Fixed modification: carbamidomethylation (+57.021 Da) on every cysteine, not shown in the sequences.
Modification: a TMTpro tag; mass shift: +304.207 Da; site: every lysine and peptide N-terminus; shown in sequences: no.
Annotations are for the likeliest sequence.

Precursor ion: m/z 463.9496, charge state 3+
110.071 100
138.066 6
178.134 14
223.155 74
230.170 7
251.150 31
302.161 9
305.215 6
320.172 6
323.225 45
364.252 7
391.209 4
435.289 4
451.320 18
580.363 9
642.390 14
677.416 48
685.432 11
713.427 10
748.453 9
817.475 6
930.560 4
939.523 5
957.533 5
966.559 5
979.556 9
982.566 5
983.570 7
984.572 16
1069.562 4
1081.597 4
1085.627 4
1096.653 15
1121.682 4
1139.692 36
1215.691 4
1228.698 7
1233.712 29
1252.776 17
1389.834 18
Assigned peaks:
immonium H: 110.07
tag ion: 305.22
y1+: 451.32
y2+: 580.36
b3+: 642.39
y3+: 677.42
a4+: 685.43
b4+: 713.43
y4+: 748.45
y5-H2O+: 817.48
y6-H2O+: 930.56
b6+: 939.52
precursor+: 1389.83
ID: HISAPEK 0.95
Mods: only the fixed ones
Elemental formula: C50[13C]14H106N12[15N]4O17
Error: -0.2 ppm
Share of listed intensity explained: 41%
Bond coverage: 4 of 6
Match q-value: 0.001
Source protein: Protein piccolo (Pclo, Q9JKS6)
Residues: 3497-3503
Organism: Rattus norvegicus
Residues whose order the peaks leave open: H1-S3

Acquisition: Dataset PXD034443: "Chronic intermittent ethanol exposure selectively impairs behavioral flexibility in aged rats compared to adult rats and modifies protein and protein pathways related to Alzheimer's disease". Sample source (organism): Rattus norvegicus. Conditions of this sample: material: hippocampus; time: young adult (8 weeks old at start); tmt mix: ethanol gavage and water gavage rats; fraction: 4. Cleaved with trypsin. Instrument used: Q Exactive HF.